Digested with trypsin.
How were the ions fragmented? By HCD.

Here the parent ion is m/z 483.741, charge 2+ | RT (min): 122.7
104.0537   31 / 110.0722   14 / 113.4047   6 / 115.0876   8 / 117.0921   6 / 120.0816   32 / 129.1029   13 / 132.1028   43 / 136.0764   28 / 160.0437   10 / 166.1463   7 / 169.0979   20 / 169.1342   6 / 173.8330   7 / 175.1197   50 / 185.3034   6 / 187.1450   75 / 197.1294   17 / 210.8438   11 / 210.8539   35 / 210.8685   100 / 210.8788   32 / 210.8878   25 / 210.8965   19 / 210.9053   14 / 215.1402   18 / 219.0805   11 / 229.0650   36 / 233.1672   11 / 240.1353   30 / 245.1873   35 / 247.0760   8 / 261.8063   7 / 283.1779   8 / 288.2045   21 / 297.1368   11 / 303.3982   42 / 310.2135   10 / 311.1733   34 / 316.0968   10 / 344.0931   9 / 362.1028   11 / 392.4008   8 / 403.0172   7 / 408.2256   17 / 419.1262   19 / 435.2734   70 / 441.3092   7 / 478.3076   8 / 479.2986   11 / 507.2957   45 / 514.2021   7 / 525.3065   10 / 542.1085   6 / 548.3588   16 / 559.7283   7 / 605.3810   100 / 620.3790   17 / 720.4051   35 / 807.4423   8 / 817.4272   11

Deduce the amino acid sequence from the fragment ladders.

The precursor ion (m/z 483.741, charge 2+) has a neutral mass of 965.467 Da.

The y series is read from the C-terminus and starts from water plus a proton (19.018):
y1 175.1197: +156.1019 = R
y2 288.2045: +113.0848 = L/I
y3 435.2734: +147.0689 = F
y4 548.3588: +113.0854 = L/I
y5 605.3810: +57.0222 = G
y6 720.4051: +115.0241 = D
y7 807.4423: +87.0372 = S
What remains between the final y ion and the whole peptide (MH+)? 159.03 = M with the terminal +27.99

The b ions, taken from the N-terminus, build up from a proton (1.007):
b1 160.0437: +159.0364 = M with the terminal +27.99
b2 247.0760: +87.0323 = S
b3 362.1028: +115.0268 = D
b4 419.1262: +57.0234 = G

The matching sequence is [+27.9949]-MSDGLFLR, which has a calculated mass of 965.464 Da. Note that the steps do not separate L from I.

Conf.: 0.90
Marked peaks: {"imm(M)": 104.0537, "imm(F)": 120.0816, "b1": 160.0437, "y1": 175.1197, "a2": 219.0805, "b2-H2O": 229.0650, "b2": 247.0760, "y2": 288.2045, "b3-H2O": 344.0931, "b3": 362.1028, "b4": 419.1262, "y3": 435.2734, "b5-H2O": 514.2021, "y4": 548.3588, "y5": 605.3810, "y6": 720.4051, "y7": 807.4423}